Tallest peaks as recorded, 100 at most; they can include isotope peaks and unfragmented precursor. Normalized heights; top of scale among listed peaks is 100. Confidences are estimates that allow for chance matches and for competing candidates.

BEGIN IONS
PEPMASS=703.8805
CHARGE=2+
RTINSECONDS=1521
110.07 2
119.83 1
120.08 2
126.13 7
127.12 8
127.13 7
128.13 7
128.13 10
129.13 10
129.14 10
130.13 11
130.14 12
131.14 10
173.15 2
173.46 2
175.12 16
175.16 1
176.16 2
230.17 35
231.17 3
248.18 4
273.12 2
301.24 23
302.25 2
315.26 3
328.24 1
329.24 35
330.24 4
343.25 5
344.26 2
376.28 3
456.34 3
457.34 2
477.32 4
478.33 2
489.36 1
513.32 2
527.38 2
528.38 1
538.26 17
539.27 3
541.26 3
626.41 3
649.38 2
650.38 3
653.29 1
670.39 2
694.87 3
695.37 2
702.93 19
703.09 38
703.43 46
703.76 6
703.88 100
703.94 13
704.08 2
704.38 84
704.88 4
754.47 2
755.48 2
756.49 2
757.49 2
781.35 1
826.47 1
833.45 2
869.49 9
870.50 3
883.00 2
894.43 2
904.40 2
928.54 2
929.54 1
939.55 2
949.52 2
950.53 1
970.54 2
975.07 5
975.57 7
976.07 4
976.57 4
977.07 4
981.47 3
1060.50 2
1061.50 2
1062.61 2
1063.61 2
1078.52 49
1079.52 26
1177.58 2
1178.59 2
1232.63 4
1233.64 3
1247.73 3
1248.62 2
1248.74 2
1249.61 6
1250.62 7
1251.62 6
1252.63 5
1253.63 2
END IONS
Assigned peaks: [(175.12, "y1"), (538.26, "y4"), (653.29, "y5"), (781.35, "y6"), (894.43, "y7"), (981.47, "y8"), (1078.52, "y9"), (329.24, "b1"), (513.32, "b3"), (626.41, "b4"), (754.47, "b5"), (869.49, "b6"), (970.54, "b7"), (1232.63, "b9"), (273.12, "y2-NH3"), (1060.50, "y9-H2O"), (1061.50, "y9-NH3"), (301.24, "a1"), (694.87, "p-H2O^2"), (703.88, "p^2"), (541.26, "int(PSLQD)"), (120.08, "imm(F)"), (230.17, "cleaved tag"), (126.13, "tag reporter"), (127.12, "tag reporter"), (127.13, "tag reporter"), (128.13, "tag reporter"), (128.13, "tag reporter"), (129.13, "tag reporter"), (129.14, "tag reporter"), (130.13, "tag reporter"), (130.14, "tag reporter"), (131.14, "tag reporter"), (231.17, "cleaved tag iso1"), (302.25, "a1 iso1"), (330.24, "b1 iso1"), (539.27, "y4 iso1"), (695.37, "p-H2O^2 iso1"), (704.38, "p^2 iso1"), (704.88, "p^2 iso2"), (870.50, "b6 iso1"), (1079.52, "y9 iso1"), (1233.64, "b9 iso1")]
Peptide call: [TMT6plex]-VPSLQDTFDR (99%)
Formula: C59[13C]4H100N15[15N]O20
Calculated monoisotopic mass: 1405.7404 Da
Precursor error: +4.3 ppm
Cleavages seen: 8 of 9
Source protein: Mitochondria-eating protein (SPATA18, Q8TC71)
Organism: Homo sapiens
Precursor neutral mass: 1405.746 Da
Order not shown by the fragments: F8-D9

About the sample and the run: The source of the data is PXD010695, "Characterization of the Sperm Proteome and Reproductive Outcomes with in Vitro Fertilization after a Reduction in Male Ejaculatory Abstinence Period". Species: Homo sapiens. The sample: material: sperm from semen; clinical group: normal. The protease used was trypsin. Mass spectrometer Orbitrap Fusion, fragmentation HCD.